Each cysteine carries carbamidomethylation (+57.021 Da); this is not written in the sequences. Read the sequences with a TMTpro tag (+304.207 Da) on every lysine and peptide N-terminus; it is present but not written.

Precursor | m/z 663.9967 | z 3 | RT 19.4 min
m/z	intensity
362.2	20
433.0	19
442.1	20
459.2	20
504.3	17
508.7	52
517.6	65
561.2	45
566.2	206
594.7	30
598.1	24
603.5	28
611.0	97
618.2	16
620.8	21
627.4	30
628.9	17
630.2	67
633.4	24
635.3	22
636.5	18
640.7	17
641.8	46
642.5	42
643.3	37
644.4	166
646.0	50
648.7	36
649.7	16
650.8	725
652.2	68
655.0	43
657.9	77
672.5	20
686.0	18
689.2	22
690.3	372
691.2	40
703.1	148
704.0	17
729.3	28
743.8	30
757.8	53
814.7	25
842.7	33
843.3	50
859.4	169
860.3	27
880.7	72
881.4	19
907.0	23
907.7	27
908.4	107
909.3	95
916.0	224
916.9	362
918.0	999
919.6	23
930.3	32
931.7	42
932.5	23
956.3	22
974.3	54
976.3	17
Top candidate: GAAGEP[Oxidation]GRDGVP[Oxidation]GGP[Oxidation]GMR
ID confidence: weak, 55%
Alternatives: GAAGEP[Oxidation]GRDGVP[Oxidation]GGPGM[Oxidation]R - very weak, 10%
The fragments leave the site open.
Peaks accounted for for the first candidate: b1 = 362.2, y4-NH3 = 459.2, b3 = 504.3, b4 = 561.2, b9++ or y11++ = 566.2, b11++ = 644.4, y13++ = 650.8, b5 = 690.3, b5 isotope = 691.2, y7 = 703.1, y7 isotope = 704.0, b13++ = 729.3, y15++ = 743.8, b14++ = 757.8, y9 = 859.4, b17++ = 908.4, y10 = 974.3

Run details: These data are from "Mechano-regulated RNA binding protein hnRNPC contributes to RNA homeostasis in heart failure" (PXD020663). Taxonomy: Homo sapiens. FASP tryptic digestion, TMTpro 16-plex or TMT 10-plex labelling, basic reversed-phase prefractionation into 10 concatenated fractions, nanoLC on C18 Orbitrap Fusion Lumos, data-dependent SPS-MS3 reporter quantitation. Protease for the digest: trypsin. Fragmentation: CID; instrument: Orbitrap Fusion Lumos. MS2 resolution: low (0.5 m/z tolerance).